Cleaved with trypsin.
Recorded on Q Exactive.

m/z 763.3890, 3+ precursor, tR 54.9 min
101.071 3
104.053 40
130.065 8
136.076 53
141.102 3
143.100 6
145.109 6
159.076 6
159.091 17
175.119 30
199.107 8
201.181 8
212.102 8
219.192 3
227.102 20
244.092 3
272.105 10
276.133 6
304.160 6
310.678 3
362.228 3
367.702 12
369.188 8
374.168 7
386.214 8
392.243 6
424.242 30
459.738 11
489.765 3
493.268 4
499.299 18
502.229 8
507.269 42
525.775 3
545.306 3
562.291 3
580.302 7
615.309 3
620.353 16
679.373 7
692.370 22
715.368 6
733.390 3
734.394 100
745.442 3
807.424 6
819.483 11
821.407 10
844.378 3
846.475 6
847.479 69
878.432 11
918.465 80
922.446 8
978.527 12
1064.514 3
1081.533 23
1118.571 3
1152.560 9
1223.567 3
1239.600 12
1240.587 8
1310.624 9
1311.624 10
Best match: (itraq8)-SDINLMASAYPEFQIER - almost certain
Mods: an iTRAQ 8-plex tag on the N-terminus | Chemical formula: C94[13C]7H158N25[15N]O32S | Monoisotopic mass: 2287.1461 Da | Precursor error: -0.4 ppm | Cleavages seen: 15 of 16 | Protein's organism: Ctenopharyngodon idella
Explained peaks: 101.071 Q immonium; 104.053 M immonium; 136.076 Y immonium; 159.076 int. AS; 175.119 y1; 199.107 int. PE-CO; 227.102 int. PE; 276.133 int. FQ; 304.160 y2; 374.168 int. PEF; 392.243 b1; 459.738 y7++; 502.229 int. PEFQ; 507.269 b2; 545.306 y4; 615.309 int. PEFQI; 620.353 b3; 692.370 y5; 734.394 b4; 819.483 a5; 821.407 y6; 847.479 b5; 918.465 y7; 978.527 b6; 1064.514 y8-NH3; 1081.533 y8; 1118.571 b8-H2O; 1152.560 y9; 1239.600 y10; 1310.624 y11; 1311.624 y11 iso1